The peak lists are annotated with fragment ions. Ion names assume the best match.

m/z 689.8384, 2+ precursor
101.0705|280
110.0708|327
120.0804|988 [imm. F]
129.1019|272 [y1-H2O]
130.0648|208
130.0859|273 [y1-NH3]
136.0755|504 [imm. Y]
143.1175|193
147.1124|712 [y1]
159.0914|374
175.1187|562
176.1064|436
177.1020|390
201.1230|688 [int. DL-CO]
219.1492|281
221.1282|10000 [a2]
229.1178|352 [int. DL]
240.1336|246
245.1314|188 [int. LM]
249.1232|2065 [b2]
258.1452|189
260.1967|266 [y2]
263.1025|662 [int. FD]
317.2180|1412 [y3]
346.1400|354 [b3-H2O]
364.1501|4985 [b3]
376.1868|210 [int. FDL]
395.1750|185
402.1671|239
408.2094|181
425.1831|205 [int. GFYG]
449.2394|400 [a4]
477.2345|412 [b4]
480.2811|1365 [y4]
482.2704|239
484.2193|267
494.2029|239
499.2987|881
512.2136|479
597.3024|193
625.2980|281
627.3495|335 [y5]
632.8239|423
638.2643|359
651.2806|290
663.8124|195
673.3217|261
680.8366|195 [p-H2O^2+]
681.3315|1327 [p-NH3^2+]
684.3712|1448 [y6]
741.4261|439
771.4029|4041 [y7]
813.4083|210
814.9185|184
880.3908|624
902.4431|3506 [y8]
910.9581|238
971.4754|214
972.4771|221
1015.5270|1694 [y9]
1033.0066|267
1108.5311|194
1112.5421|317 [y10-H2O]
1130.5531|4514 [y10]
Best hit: TFDLMSGFYGIK
ID confidence: firm, 99%
Formula: C65H95N13O18S
Theoretical neutral mass: 1377.6639 Da
Mass error: -1.2 ppm
Explained intensity: 80%
Bonds covered: 10 of 11
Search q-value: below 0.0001

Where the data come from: This one is from Prevotella intermedia ATCC 25611 = DSM 20706. Conditions of this sample: strain: ATCC 25611. For digestion, trypsin was used. Instrument of acquisition: Orbitrap Fusion Lumos.